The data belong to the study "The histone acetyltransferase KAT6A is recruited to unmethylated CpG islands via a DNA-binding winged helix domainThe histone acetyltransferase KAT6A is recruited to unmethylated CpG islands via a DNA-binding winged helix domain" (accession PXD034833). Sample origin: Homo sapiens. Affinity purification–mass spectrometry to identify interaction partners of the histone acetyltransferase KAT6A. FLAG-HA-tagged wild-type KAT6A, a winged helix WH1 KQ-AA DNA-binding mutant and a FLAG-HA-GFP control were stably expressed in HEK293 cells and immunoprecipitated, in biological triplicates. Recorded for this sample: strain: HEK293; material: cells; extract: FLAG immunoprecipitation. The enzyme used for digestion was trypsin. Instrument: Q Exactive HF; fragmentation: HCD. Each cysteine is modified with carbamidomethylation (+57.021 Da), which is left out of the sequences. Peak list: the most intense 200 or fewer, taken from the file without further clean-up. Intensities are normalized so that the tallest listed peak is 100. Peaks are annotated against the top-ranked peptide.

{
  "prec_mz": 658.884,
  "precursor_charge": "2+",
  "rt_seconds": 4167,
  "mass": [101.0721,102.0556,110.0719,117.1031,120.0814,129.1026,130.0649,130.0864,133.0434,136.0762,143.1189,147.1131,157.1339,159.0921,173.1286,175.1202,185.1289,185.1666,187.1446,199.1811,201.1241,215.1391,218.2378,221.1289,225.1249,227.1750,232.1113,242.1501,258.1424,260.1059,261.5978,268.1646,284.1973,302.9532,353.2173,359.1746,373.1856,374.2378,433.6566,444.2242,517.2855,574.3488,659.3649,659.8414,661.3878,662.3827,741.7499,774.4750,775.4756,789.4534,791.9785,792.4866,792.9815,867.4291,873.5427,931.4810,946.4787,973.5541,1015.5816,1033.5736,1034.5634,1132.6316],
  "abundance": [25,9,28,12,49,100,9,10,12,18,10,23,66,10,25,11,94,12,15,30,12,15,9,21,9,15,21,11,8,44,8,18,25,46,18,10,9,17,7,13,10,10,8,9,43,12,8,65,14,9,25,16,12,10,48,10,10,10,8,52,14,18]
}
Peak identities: y1-H2O at 129.10 | b2 at 185.13 | a2 at 157.13 | y7 at 774.48 | y9 at 1033.57 | y8 at 873.54 | y6 at 661.39 | b3 at 284.20 | y1 at 147.11 | y10 at 1132.63 | y3 at 374.24 | y7 isotope at 775.48 | b4 at 444.22 | C(cam) immonium at 133.04 | y9++ at 517.29 | internal VCV at 359.17 | y1-NH3 at 130.09 | y5 at 574.35
Assignment: ALVCVLSSLNIK, very strong
Cleavages seen: 8 of 11
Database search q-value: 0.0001
From protein: DBF4-type zinc finger-containing protein 2 (ZDBF2, Q9HCK1)
Residues: 2007-2018
Species: Homo sapiens